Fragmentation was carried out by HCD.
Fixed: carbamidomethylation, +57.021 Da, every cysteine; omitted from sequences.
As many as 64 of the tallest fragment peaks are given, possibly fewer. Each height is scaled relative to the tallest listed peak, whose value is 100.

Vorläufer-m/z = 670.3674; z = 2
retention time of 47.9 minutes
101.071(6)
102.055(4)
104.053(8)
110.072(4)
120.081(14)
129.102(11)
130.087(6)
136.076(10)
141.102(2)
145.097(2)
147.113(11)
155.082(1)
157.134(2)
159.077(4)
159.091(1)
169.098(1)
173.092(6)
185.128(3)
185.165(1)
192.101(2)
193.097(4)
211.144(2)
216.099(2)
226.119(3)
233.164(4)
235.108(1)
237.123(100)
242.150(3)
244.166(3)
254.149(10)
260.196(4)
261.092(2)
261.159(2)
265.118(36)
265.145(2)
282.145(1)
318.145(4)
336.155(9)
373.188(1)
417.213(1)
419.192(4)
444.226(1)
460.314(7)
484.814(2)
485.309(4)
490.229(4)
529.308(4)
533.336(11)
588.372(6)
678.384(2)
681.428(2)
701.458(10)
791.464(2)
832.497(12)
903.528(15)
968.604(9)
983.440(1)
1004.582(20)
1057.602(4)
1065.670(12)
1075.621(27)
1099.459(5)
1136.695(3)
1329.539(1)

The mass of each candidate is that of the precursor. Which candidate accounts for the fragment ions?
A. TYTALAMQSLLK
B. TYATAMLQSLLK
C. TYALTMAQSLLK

Option B.

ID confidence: very strong, 99%
Fragment assignments:
imm Q: 101.071
imm M: 104.053
y1-H2O: 129.102
y1-NH3: 130.087
imm Y: 136.076
AT-CO internal: 145.097
y1: 147.113
AT-H2O internal: 155.082
AT internal: 173.092
QS internal: 216.099
YA internal: 235.108
a2: 237.123
LQ internal: 242.150
y2: 260.196
b2: 265.118
b3-H2O: 318.145
b3: 336.155
MLQ internal: 373.188
b4-H2O: 419.192
AMLQ internal: 444.226
y4: 460.314
b5-H2O: 490.229
y10-H2O^2: 529.308
y5: 588.372
y6: 701.458
y7: 832.497
y8: 903.528
y9: 1004.582
y10-H2O: 1057.602
y10: 1075.621